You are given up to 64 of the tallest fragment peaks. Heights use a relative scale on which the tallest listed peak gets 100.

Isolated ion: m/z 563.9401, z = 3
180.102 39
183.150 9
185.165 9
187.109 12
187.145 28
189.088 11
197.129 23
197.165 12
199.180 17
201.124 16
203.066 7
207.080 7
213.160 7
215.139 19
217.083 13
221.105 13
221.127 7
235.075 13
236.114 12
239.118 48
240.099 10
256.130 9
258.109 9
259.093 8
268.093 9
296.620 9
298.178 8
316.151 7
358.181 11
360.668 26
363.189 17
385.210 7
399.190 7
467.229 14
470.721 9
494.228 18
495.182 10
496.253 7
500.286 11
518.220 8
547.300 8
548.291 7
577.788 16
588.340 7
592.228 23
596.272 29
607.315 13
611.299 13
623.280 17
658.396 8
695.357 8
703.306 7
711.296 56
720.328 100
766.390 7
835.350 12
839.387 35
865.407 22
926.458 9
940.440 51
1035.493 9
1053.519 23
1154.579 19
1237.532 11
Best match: M[Oxidation]SSTLTLTKDEYER [secure, 99%]
Mods: oxidation on M1
Formula: C70H116N18O28S
Error: +3.4 ppm
Bonds covered: 8 of 13
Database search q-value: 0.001
Residues the ladder does not order: M1-S2, S3-L5, Y12-R14
Labelled peaks:
711.296: y5
940.440: y7
839.387: y6
596.272: y4
1053.519: y8
1154.579: y9
577.788: y9^2
467.229: y3
235.075: b2
470.721: y7^2
258.109: b3-CH4SO
1035.493: y8-H2O
518.220: b5-H2O
207.080: a2

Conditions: The protease here was trypsin. Instrument: Q Exactive (fragmentation by HCD).